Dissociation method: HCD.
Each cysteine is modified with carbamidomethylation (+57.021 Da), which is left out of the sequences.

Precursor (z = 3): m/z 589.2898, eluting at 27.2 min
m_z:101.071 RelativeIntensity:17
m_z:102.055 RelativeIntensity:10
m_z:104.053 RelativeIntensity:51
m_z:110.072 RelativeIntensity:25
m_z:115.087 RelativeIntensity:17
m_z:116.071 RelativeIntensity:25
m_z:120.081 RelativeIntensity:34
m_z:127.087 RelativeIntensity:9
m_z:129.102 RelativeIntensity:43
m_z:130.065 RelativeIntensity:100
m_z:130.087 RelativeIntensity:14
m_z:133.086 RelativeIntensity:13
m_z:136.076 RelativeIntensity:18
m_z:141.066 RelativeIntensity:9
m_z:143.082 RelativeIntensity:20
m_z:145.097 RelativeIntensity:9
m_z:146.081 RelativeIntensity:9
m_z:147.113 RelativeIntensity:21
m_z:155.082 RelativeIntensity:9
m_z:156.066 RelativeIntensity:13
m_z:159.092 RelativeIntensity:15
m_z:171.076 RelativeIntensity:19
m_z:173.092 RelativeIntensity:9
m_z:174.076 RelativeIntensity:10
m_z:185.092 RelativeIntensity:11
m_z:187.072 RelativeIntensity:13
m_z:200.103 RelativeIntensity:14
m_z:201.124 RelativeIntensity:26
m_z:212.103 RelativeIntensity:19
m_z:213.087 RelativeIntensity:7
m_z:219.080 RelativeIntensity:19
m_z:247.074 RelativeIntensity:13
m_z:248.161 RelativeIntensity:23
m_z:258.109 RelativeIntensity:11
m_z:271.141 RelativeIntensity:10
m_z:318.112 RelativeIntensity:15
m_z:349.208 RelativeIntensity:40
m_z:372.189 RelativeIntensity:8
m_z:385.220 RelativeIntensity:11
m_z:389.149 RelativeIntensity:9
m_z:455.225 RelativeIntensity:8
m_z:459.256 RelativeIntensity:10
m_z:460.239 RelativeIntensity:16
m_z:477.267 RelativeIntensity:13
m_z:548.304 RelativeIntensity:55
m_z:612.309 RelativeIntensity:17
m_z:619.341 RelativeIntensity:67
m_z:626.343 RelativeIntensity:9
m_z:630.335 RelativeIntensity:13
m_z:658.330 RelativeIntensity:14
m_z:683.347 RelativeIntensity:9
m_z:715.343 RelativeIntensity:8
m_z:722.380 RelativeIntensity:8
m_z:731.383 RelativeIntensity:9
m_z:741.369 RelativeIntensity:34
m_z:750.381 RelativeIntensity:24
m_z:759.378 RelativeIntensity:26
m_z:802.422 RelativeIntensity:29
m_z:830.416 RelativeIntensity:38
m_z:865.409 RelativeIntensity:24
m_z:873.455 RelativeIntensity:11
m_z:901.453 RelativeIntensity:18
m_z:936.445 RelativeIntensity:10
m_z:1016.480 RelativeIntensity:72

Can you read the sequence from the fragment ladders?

The uncharged mass of the precursor at m/z 589.2898 (3+) is 1764.848 Da.

Reading the y ions from the C-terminus, with water plus a proton (19.018) as the start:
y1 147.113: +128.095 = K
y2 248.161: +101.048 = T
y3 349.208: +101.047 = T
y4 477.267: +128.059 = Q
y5 548.304: +71.037 = A
y6 619.341: +71.037 = A
y7 750.381: +131.040 = M
y8 865.409: +115.028 = D
y9 936.445: +71.036 = A
How far from the last y ion to MH+? 829.41 = a gap, left open

With a proton (1.007) as the starting point, the b ladder from the N-terminus reads:
b 385.220: +384.213 = a gap, left open
b 658.330: +273.110 = a gap consistent with C(+57.02) + L/I, or S + W
b 759.378: +101.048 = T
b 830.416: +71.038 = A
b 901.453: +71.037 = A
b 1016.480: +115.027 = D

Together the steps give [384.213 Da][273.110 Da]TAADMAAQTTK, with each open stretch written as its mass.

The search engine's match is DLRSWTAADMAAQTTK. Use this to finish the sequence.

384.213 = DLR (calculated 384.212)
273.110 = SW (calculated 273.111)
Total: 1764.846 Da calculated, 1764.848 Da from the precursor.

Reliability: 99%
Marked peaks: y1+ (147.113); y2+ (248.161); y3+ (349.208); y4+ (477.267); y5+ (548.304); y6+ (619.341); y7+ (750.381); y8+ (865.409); y9+ (936.445); b3+ (385.220); b5+ (658.330); b6+ (759.378); b7+ (830.416); b8+ (901.453); b9+ (1016.480); y1-H2O+ (129.102); y1-NH3+ (130.087); y2-NH3++ (116.071); y4-H2O+ (459.256); y4-NH3+ (460.239); b4-NH3+ (455.225); b6-H2O+ (741.369); a2+ (201.124); a5+ (630.335); a6+ (731.383); a7+ (802.422); a8+ (873.455); internal AA-CO (115.087); internal AA (143.082); internal TA-CO (145.097); internal TA-H2O (155.082); internal TA (173.092); internal AD (187.072); internal AQ (200.103); internal DM-CO (219.080); internal DM (247.074); internal AAD (258.109); internal AAQ (271.141); internal ADM (318.112); internal AAQT (372.189); internal AADM (389.149); Q immonium (101.071); M immonium (104.053); W immonium (159.092)